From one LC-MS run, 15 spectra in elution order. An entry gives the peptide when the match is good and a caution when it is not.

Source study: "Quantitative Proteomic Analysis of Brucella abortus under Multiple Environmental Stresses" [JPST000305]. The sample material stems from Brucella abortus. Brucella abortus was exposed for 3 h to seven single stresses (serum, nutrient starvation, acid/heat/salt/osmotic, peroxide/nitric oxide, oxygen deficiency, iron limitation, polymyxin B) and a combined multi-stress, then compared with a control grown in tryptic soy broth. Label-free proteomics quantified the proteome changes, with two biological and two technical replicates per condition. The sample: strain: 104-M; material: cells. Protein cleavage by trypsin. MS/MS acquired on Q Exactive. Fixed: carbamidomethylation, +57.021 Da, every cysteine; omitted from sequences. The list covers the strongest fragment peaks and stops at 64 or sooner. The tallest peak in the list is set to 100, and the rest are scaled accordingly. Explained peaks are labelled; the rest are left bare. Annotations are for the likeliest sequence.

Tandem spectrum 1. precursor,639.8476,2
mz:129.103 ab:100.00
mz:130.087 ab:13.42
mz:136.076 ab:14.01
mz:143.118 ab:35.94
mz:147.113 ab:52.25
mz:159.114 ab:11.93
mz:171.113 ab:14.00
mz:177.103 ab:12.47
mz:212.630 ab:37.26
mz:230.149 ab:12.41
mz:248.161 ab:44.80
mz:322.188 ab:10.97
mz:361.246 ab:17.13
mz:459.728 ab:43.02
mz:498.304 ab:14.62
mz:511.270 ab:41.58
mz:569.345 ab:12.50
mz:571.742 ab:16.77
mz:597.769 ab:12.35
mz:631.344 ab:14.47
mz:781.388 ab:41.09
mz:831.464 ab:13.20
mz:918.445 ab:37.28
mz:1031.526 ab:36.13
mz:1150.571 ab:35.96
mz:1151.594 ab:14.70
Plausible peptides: unidentified

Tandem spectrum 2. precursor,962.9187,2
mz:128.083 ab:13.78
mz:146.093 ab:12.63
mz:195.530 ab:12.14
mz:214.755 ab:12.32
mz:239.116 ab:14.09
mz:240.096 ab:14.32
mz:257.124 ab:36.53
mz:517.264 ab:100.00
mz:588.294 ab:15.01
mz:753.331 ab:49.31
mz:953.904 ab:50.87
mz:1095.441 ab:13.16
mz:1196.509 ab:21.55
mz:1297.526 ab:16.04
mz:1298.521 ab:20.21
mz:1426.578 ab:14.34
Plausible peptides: not identified

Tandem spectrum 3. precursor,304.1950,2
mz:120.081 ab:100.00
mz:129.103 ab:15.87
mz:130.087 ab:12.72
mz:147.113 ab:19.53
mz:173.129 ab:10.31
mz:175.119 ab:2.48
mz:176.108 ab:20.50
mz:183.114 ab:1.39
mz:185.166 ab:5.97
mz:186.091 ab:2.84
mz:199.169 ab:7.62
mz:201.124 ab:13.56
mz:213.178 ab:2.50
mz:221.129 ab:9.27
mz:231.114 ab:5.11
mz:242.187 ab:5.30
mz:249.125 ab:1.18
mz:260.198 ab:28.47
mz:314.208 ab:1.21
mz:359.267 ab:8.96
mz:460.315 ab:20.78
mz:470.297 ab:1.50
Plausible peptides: unidentified

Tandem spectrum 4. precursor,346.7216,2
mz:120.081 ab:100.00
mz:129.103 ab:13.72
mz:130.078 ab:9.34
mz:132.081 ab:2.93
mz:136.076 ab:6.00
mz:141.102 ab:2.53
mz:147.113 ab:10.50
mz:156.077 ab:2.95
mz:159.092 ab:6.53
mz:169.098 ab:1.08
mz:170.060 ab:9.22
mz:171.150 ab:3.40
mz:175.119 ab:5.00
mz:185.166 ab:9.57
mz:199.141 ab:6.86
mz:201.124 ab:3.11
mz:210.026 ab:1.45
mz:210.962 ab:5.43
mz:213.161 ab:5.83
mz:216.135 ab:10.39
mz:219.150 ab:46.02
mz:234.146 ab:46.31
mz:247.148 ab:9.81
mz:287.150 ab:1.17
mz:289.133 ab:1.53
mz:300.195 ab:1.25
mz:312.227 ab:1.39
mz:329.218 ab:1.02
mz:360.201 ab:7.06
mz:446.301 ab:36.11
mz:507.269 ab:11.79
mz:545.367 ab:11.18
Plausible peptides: unidentified

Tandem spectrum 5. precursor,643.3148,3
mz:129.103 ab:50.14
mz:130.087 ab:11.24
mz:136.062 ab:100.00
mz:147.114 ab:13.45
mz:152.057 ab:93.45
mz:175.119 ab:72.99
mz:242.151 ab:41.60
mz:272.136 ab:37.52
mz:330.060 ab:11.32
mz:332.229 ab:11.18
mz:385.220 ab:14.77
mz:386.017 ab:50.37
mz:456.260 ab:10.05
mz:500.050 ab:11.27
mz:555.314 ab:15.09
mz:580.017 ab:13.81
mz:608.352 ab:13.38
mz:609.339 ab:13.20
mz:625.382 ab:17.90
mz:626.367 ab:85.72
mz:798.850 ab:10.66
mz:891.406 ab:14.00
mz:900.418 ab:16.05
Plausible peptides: not identified

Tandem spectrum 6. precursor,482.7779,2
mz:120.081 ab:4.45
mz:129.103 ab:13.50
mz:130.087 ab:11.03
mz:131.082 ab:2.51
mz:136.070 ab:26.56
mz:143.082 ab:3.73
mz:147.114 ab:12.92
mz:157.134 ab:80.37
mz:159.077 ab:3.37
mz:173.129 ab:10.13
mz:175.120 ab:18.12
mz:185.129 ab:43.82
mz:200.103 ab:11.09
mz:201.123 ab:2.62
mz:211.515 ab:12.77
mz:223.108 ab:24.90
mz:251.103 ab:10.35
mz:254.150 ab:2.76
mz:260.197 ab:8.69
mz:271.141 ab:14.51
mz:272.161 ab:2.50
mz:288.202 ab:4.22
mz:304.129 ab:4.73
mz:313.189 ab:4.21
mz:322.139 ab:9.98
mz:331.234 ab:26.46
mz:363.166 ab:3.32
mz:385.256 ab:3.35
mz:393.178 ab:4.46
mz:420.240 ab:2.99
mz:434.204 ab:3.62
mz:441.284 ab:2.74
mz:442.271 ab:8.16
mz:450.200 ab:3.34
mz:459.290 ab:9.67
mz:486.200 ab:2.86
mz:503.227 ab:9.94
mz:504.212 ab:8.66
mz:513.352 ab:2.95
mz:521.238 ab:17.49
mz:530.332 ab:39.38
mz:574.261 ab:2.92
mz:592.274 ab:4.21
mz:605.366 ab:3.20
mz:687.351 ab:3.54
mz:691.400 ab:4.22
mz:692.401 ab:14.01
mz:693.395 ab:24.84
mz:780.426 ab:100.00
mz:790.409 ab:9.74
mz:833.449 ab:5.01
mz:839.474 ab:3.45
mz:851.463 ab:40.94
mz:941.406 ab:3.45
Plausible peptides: unknown

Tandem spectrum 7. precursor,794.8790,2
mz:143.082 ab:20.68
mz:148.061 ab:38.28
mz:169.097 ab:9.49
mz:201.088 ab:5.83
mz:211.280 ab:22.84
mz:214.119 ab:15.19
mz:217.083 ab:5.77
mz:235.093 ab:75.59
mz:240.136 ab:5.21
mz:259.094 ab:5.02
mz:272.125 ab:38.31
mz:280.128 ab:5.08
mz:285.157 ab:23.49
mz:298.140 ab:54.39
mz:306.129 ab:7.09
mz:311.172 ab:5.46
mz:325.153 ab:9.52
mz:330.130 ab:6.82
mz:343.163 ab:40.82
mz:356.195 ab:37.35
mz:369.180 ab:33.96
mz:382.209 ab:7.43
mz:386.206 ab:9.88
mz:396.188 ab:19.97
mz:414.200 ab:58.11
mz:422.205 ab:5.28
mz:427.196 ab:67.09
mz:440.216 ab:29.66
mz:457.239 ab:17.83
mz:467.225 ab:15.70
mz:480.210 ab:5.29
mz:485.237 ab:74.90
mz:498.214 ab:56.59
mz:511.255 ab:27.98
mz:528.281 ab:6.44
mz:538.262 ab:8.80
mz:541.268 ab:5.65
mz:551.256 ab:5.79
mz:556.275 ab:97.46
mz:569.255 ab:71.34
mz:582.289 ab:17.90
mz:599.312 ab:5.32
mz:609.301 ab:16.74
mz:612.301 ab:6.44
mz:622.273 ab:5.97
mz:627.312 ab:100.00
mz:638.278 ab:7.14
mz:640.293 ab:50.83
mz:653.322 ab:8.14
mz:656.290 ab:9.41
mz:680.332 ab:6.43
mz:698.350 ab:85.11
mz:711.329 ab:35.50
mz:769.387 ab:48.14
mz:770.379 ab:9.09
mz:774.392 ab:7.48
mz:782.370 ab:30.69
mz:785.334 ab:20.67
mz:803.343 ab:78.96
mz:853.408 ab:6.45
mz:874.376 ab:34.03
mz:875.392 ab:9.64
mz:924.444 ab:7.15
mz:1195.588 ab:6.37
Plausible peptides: not identified

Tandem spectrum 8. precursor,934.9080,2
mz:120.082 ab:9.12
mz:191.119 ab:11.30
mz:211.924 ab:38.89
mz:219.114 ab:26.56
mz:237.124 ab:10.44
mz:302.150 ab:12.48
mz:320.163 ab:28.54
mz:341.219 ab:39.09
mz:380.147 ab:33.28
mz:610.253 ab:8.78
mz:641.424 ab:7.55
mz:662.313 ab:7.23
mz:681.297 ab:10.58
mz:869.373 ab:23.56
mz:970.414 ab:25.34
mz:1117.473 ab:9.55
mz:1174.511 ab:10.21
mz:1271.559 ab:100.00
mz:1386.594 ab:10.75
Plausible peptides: no confident match

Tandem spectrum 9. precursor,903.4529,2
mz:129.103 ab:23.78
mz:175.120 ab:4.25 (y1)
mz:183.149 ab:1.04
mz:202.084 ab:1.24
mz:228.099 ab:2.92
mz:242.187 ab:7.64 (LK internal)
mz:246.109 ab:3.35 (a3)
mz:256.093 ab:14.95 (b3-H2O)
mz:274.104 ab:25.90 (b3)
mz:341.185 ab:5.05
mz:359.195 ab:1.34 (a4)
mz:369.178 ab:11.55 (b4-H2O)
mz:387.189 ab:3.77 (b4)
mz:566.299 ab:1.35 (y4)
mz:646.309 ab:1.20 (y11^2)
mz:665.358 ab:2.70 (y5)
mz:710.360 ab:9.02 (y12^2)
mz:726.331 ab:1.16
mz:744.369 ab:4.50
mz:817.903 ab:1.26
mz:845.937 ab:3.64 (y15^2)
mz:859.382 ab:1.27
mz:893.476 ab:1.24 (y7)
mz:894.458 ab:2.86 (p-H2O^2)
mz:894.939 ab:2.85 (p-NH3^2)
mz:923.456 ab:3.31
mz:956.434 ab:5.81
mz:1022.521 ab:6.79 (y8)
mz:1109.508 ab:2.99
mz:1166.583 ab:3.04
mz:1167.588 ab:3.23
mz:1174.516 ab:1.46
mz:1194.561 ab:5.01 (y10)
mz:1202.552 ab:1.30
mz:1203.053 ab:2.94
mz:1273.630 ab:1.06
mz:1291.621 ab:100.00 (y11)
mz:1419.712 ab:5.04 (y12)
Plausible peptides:
* DGTLKPGDEVEVYVER | 99%
Elemental formula: C78H124N20O29
Precursor error: +3.8 ppm
Cleavages seen: 10 of 15
Protein: 30S ribosomal protein S1 (rpsA, Q57FY6)
Stretches of unproven order: G2-T3, G7-D8, V10-E11, Y13-E15

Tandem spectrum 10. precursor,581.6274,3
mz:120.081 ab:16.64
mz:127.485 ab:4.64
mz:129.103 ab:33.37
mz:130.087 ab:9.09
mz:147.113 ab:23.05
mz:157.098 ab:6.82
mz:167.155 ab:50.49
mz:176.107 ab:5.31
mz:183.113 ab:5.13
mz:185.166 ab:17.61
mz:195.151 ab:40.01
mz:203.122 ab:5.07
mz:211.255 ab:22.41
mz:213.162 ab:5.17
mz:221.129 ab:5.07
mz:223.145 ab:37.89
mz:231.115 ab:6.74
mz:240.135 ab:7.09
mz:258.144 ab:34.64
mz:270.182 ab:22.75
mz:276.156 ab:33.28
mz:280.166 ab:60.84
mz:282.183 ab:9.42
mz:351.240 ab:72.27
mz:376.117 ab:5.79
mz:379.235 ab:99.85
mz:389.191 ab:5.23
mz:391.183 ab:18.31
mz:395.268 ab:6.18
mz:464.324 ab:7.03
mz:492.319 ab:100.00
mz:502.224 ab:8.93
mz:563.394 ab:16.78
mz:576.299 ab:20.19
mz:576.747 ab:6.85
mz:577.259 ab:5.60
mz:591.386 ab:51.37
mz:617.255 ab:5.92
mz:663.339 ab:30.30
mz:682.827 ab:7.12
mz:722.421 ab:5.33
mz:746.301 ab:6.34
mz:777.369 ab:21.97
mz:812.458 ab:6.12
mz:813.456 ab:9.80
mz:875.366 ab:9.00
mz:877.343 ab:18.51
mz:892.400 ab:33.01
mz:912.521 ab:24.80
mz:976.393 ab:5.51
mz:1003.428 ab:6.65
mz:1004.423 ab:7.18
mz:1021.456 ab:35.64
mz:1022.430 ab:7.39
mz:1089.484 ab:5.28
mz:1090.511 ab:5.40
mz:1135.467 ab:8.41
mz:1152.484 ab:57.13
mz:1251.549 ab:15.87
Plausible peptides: unidentified

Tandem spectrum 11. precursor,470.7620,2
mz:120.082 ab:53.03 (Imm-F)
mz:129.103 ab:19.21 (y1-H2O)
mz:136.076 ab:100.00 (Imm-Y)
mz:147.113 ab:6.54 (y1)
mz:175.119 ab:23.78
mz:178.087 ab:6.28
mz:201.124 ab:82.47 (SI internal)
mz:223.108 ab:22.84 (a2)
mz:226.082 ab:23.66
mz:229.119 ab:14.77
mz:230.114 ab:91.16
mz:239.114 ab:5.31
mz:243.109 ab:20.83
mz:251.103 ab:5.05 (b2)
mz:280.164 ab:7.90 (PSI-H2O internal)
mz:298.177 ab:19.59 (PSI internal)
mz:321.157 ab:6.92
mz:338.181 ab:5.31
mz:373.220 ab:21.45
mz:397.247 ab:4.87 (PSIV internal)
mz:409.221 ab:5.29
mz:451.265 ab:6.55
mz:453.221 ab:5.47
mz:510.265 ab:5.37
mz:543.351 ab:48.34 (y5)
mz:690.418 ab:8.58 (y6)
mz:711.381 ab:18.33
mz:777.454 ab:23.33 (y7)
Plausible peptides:
* YSFPSIVK | 85%
Elemental formula: C46H69N9O12
Precursor error: +3.1 ppm
Cleavages seen: 4 of 7
Protein: Cardiolipin synthase (cls, Q576Q5)
Stretches of unproven order: P4-V7

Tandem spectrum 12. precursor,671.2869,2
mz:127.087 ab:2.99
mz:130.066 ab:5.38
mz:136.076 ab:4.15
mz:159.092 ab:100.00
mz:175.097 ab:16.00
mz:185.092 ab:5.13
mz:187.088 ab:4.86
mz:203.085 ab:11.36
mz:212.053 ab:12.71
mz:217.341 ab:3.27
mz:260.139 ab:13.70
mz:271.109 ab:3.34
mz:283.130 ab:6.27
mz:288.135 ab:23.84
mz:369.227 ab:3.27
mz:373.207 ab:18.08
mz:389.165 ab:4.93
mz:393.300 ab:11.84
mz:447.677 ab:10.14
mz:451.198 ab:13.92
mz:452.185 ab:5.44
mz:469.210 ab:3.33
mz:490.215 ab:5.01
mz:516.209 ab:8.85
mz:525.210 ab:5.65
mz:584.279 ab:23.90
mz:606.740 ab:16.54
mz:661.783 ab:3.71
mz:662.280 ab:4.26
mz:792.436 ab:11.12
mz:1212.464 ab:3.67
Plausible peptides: not identified

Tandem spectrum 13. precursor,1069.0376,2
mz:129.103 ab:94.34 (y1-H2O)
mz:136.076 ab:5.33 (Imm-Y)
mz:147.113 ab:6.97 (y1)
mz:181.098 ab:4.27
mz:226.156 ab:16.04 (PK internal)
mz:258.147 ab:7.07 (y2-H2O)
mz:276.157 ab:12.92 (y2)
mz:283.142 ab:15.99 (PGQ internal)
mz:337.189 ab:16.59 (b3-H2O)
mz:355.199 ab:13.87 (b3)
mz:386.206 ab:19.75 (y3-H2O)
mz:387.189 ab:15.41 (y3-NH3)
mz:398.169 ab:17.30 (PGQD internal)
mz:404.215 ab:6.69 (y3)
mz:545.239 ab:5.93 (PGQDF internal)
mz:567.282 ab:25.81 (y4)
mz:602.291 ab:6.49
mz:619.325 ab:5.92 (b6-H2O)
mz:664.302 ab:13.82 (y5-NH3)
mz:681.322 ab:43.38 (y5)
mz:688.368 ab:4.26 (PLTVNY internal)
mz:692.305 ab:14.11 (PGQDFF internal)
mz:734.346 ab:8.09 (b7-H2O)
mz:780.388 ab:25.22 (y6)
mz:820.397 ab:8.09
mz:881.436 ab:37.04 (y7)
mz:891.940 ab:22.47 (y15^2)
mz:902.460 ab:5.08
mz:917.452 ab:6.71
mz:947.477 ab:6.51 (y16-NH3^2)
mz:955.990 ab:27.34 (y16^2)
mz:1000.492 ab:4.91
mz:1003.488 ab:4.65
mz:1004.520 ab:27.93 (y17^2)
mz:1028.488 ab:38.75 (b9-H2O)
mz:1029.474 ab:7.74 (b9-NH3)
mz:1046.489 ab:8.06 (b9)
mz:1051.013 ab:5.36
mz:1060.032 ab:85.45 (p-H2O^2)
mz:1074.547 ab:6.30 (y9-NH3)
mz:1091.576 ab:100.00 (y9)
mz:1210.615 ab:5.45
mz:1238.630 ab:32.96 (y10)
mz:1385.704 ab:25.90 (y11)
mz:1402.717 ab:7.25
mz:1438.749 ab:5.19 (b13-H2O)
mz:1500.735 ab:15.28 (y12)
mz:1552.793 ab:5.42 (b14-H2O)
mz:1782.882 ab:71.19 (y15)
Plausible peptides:
* EPKPGQDFFPLTVNYQEK | 99%
Elemental formula: C99H145N23O30
Precursor error: +3.7 ppm
Cleavages seen: 14 of 17
Protein: Polyribonucleotide nucleotidyltransferase (pnp, Q57A96)
Stretches of unproven order: P4-Q6, P10-L11

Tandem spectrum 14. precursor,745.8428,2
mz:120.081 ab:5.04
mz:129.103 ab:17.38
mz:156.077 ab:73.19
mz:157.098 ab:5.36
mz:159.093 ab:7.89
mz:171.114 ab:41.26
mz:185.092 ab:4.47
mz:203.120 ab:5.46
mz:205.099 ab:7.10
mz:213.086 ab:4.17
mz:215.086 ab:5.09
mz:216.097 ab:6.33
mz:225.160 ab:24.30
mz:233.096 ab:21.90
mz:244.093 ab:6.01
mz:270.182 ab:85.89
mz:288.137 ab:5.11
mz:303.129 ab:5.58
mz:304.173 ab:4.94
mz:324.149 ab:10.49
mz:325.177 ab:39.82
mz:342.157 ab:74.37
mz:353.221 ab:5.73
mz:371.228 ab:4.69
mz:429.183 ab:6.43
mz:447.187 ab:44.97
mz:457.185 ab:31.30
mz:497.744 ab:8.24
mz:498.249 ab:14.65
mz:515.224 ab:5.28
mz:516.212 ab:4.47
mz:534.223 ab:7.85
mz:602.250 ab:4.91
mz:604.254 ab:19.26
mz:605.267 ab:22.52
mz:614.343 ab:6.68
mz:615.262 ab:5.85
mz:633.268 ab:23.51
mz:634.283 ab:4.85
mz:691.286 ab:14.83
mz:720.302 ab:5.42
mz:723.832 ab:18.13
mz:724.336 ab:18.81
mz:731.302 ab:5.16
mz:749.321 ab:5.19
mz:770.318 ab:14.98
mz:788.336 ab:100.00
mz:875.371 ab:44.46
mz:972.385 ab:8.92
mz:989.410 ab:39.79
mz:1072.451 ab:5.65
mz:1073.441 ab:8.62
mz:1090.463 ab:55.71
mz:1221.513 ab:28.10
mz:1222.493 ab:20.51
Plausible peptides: no reliable match

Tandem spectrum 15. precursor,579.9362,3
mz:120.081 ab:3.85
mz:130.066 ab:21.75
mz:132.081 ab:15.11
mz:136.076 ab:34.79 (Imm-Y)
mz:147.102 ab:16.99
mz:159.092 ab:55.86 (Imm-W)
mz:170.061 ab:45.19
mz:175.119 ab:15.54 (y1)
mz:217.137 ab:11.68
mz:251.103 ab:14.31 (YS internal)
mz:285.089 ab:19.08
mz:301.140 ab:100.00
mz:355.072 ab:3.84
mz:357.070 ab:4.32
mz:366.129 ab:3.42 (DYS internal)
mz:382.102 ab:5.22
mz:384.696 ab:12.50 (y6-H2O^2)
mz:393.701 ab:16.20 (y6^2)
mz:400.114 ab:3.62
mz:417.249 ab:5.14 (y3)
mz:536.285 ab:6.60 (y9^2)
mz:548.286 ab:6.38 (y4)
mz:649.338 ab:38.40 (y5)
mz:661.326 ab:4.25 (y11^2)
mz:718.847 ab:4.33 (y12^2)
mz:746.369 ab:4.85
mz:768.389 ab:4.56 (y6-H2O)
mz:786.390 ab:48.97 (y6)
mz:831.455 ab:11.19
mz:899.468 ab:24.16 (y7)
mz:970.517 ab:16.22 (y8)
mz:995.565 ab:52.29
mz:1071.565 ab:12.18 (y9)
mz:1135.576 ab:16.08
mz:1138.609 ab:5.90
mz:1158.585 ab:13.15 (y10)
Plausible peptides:
* WDDYSTALHTMLER | 99%
Elemental formula: C76H112N20O25S
Precursor error: +2.3 ppm
Cleavages seen: 11 of 13
Protein: ADP/GDP-polyphosphate phosphotransferase (BruAb1_0323, Q57F61)
Stretches of unproven order: W1-D2, L12-E13